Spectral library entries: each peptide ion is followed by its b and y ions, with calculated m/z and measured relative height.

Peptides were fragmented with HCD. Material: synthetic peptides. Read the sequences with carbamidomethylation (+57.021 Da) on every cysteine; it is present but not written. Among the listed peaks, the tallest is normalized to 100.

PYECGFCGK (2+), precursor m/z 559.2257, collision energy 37
m/z 364.165 (100.0) [y3]
m/z 728.285 (66.9) [y6]
m/z 857.328 (50.5) [y7]
m/z 568.255 (48.3) [y5]
m/z 1020.391 (47.3) [y8]
m/z 261.123 (39.5) [b2]
m/z 204.134 (32.9) [y2]
m/z 147.113 (21.9) [y1]
m/z 511.233 (21.4) [y4]
m/z 390.166 (14.8) [b3]
m/z 607.218 (3.1) [b5]

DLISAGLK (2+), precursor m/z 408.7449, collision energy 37
m/z 147.113 (100.0) [y1]
m/z 475.287 (63.5) [y5]
m/z 588.372 (52.1) [y6]
m/z 317.218 (40.9) [y3]
m/z 388.255 (39.7) [y4]
m/z 229.118 (31.6) [b2]
m/z 260.197 (25.8) [y2]

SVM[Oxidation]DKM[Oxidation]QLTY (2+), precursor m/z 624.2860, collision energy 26
m/z 283.129 (100.0) [y2]
m/z 533.749 (69.9) [b9++]
m/z 965.443 (53.5) [b8]
m/z 852.359 (36.6) [b7]
m/z 182.081 (35.0) [y1]
m/z 426.683 (29.7) [b7++]
m/z 187.108 (28.6) [b2]
m/z 1061.464 (28.4) [y8]
m/z 483.225 (28.3) [b8++]
m/z 531.236 (21.1) [y8++]
m/z 914.429 (15.9) [y7]
m/z 334.143 (11.0) [b3]
m/z 1066.491 (9.9) [b9]
m/z 724.300 (6.3) [b6]
m/z 449.170 (5.6) [b4]
m/z 799.402 (5.3) [y6]
m/z 577.265 (5.3) [b5]
m/z 396.213 (3.9) [y3]
m/z 524.271 (2.4) [y4]
m/z 671.307 (1.9) [y5]
m/z 580.770 (1.8) [y9++]
m/z 362.654 (0.7) [b6++]

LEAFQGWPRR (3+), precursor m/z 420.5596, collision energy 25
m/z 509.272 (100.0) [y8++]
m/z 573.794 (53.9) [y9++]
m/z 243.134 (11.1) [b2]
m/z 473.754 (10.0) [y7++]
m/z 400.220 (3.2) [y6++]
m/z 175.119 (1.9) [y1]
m/z 336.190 (1.7) [y5++]
m/z 428.273 (1.2) [y3]
m/z 314.171 (0.9) [b3]
m/z 671.374 (0.6) [y5]
m/z 799.432 (0.3) [y6]
m/z 307.680 (0.2) [y4++]
m/z 214.640 (0.2) [y3++]
m/z 614.352 (0.2) [y4]

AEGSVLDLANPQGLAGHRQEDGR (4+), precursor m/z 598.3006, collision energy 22
m/z 598.300 (100.0) [y11++]
m/z 710.856 (19.9) [y13++]
m/z 474.240 (16.9) [y13+++]
m/z 730.705 (16.2) [y21+++]
m/z 649.665 (16.1) [y18+++]
m/z 201.087 (9.7) [b2]
m/z 611.970 (7.8) [y17+++]
m/z 767.877 (6.5) [y14++]
m/z 682.687 (5.0) [y19+++]
m/z 803.396 (5.0) [y15++]
m/z 512.254 (4.2) [y14+++]
m/z 917.451 (4.0) [y17++]
m/z 573.628 (3.8) [y16+++]
m/z 444.209 (2.7) [b5]
m/z 535.933 (2.4) [y15+++]
m/z 258.108 (2.2) [b3]
m/z 672.320 (2.1) [b7]
m/z 859.938 (2.1) [y16++]
m/z 711.698 (2.1) [y20+++]
m/z 785.404 (2.0) [b8]
m/z 345.140 (1.9) [b4]
m/z 856.441 (1.8) [b9]
m/z 970.484 (1.7) [b10]
m/z 662.329 (1.7) [y12++]
m/z 557.293 (1.7) [b6]
m/z 513.247 (1.5) [y9++]
m/z 232.140 (1.3) [y2]
m/z 973.993 (1.2) [y18++]
m/z 477.729 (1.0) [y8++]
m/z 569.789 (1.0) [y10++]
m/z 773.719 (0.7) [y22+++]
m/z 399.202 (0.4) [y11+++]

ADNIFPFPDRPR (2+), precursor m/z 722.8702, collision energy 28
m/z 629.838 (100.0) [y10++]
m/z 884.474 (33.5) [y7]
m/z 428.273 (31.2) [y3]
m/z 301.114 (20.9) [b3]
m/z 516.275 (17.5) [y8++]
m/z 442.741 (16.8) [y7++]
m/z 414.198 (15.1) [b4]
m/z 1031.542 (9.9) [y8]
m/z 272.172 (8.8) [y2]
m/z 640.353 (6.5) [y5]
m/z 561.267 (6.2) [b5]
m/z 175.119 (5.3) [y1]
m/z 572.817 (4.0) [y9++]
m/z 1017.468 (3.1) [b9]
m/z 787.421 (3.0) [y6]
m/z 1173.569 (3.0) [b10]
m/z 687.352 (2.1) [y11++]
m/z 805.388 (2.0) [b7]
m/z 658.320 (1.1) [b6]
m/z 187.071 (0.6) [b2]

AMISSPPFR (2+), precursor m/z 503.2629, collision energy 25
m/z 690.357 (100.0) [y6]
m/z 803.441 (63.3) [y7]
m/z 203.085 (58.7) [b2]
m/z 516.293 (48.2) [y4]
m/z 603.325 (32.5) [y5]
m/z 316.169 (16.0) [b3]
m/z 402.224 (13.2) [y7++]
m/z 403.201 (6.8) [b4]
m/z 302.166 (4.7) [y5++]
m/z 258.650 (3.7) [y4++]
m/z 467.744 (3.2) [y8++]
m/z 490.233 (2.7) [b5]
m/z 419.240 (2.6) [y3]
m/z 175.119 (1.1) [y1]

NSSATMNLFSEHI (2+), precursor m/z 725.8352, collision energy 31
m/z 202.082 (100.0) [b2]
m/z 269.161 (90.5) [y2]
m/z 485.235 (65.2) [y4]
m/z 632.304 (64.7) [y5]
m/z 1091.519 (50.5) [y9]
m/z 859.431 (49.8) [y7]
m/z 990.471 (36.7) [y8]
m/z 1162.556 (29.8) [y10]
m/z 745.388 (28.5) [y6]
m/z 1249.588 (26.0) [y11]
m/z 398.203 (15.0) [y3]
m/z 289.114 (14.8) [b3]
m/z 461.199 (7.3) [b5]
m/z 360.151 (5.0) [b4]
m/z 592.240 (2.2) [b6]
m/z 819.367 (2.2) [b8]
m/z 706.282 (1.8) [b7]
m/z 1336.620 (1.3) [y12]
m/z 546.263 (0.7) [y9++]
m/z 132.102 (0.7) [y1]

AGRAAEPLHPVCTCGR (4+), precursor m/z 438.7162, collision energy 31
m/z 849.371 (100.0) [y7]
m/z 427.241 (39.2) [b5]
m/z 392.171 (30.6) [y3]
m/z 493.219 (28.7) [y4]
m/z 556.284 (24.5) [b6]
m/z 232.140 (21.6) [y2]
m/z 653.249 (20.8) [y5]
m/z 452.243 (20.7) [b9++]
m/z 493.718 (18.4) [y8++]
m/z 598.787 (14.2) [y10++]
m/z 766.421 (12.9) [b8]
m/z 356.204 (12.3) [b4]
m/z 550.304 (12.0) [b11++]
m/z 903.480 (10.8) [b9]
m/z 425.189 (10.4) [y7++]
m/z 752.318 (9.9) [y6]
m/z 285.167 (8.0) [b3]
m/z 175.119 (7.7) [y1]
m/z 278.646 (7.0) [b6++]
m/z 500.770 (4.4) [b10++]
m/z 986.430 (3.6) [y8]
m/z 367.205 (3.5) [b11+++]
m/z 327.172 (3.3) [b7++]
m/z 630.319 (2.6) [b12++]
m/z 214.124 (2.4) [b5++]
m/z 129.066 (2.4) [b2]

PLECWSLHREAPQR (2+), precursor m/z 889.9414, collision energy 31
m/z 720.352 (100.0) [y11++]
m/z 471.267 (72.5) [y4]
m/z 1308.615 (49.7) [b10]
m/z 175.119 (43.4) [y1]
m/z 400.230 (29.1) [y3]
m/z 1379.652 (29.1) [b11]
m/z 600.310 (22.1) [y5]
m/z 1604.764 (21.1) [b13]
m/z 340.187 (18.2) [b3]
m/z 1179.573 (14.9) [b9]
m/z 802.886 (13.2) [b13++]
m/z 211.144 (12.6) [b2]
m/z 784.873 (12.5) [y12++]
m/z 500.217 (11.0) [b4]
m/z 1023.472 (8.8) [b8]
m/z 841.415 (8.6) [y13++]
m/z 547.297 (8.3) [y9++]
m/z 893.470 (7.6) [y7]
m/z 886.413 (6.3) [b7]
m/z 690.330 (6.2) [b11++]
m/z 640.336 (5.7) [y10++]
m/z 756.411 (4.9) [y6]